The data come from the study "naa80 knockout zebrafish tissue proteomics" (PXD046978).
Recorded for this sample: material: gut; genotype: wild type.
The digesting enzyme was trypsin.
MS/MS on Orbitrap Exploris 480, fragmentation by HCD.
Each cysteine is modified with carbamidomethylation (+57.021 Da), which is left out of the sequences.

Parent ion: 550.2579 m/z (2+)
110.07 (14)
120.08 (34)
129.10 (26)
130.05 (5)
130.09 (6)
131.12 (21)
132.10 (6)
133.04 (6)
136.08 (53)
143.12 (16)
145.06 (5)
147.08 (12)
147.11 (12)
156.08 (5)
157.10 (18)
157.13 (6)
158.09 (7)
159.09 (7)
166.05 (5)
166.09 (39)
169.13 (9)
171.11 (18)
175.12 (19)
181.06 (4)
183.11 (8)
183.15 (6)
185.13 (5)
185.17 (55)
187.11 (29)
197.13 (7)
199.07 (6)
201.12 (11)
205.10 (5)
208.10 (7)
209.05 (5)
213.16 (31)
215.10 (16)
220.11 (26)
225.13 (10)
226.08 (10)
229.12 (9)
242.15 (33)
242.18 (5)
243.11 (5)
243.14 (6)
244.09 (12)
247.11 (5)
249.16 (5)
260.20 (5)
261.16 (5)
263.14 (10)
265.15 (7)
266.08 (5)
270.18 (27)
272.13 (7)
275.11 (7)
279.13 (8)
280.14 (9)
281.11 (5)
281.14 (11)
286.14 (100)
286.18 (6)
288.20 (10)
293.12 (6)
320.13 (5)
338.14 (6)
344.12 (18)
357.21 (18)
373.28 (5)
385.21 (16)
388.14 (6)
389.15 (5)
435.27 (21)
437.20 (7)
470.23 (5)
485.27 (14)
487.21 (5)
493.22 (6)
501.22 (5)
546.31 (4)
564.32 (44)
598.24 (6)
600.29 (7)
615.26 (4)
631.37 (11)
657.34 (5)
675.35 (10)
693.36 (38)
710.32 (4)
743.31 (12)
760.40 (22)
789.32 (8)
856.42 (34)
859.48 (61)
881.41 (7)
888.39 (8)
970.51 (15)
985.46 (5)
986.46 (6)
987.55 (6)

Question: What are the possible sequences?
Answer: ENYEEFLR (firm, 99%)

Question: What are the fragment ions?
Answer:
Y immonium	136.08
y4+	564.32
y5+	693.36
y6+	856.42
F immonium	120.08
y3+	435.27
y1+	175.12
b2+	244.09
b2-H2O+	226.08
y2+	288.20
y5-H2O+	675.35
y1-NH3+	158.09
b3-H2O+	389.15
y4-H2O+	546.31

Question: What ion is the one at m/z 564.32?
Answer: mz=564.32; ion=y4+; description=the last 4 residues (EFLR), charge 1+

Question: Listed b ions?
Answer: b2.